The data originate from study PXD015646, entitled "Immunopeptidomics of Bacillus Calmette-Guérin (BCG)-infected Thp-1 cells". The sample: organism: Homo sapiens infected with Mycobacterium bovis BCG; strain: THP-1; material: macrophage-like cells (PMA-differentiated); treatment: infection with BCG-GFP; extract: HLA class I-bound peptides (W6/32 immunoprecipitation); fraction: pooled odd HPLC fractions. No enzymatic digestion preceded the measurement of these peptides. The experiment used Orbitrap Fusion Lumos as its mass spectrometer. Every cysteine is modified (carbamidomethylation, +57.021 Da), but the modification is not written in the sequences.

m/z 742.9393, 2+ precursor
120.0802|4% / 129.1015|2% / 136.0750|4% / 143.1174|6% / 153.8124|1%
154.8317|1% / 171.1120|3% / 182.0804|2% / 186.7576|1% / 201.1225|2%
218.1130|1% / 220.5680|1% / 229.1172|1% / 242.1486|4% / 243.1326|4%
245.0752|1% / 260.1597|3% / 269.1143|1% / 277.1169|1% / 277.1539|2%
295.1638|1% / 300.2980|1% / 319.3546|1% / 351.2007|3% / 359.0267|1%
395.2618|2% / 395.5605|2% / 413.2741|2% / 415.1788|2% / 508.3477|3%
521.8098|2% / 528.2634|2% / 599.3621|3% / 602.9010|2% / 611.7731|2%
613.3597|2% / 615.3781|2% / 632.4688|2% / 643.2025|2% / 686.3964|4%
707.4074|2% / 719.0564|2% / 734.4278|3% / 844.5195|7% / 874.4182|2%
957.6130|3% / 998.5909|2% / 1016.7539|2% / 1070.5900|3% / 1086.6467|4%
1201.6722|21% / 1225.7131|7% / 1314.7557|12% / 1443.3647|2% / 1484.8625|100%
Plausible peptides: {"GLIDEITKKNIQL": 0.99}
Mods: none | Calculated monoisotopic mass: 1483.8610 Da | Precursor error: +2.1 ppm | Share of listed intensity explained: 72% | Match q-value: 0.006 | Source protein: N-myc-interactor (NMI, Q13287) | Residues: 28-40
Ions assigned: 260.16 = y2 +QL, 615.38 = y5 +KNI, 844.52 = y7 +TK, 957.61 = y8 +I, 1086.65 = y9 +E, 1201.67 = y10 +D, 1314.76 = y11 +I, 171.11 = b2 +GL, 528.26 = b5 +IDE, 998.59 = b9, 1225.71 = b11 +NI, 613.36 = b11²⁺, 242.15 = y2-H2O, 243.13 = y2-NH3, 143.12 = a2, 734.43 = p-NH3²⁺, 1484.86 = p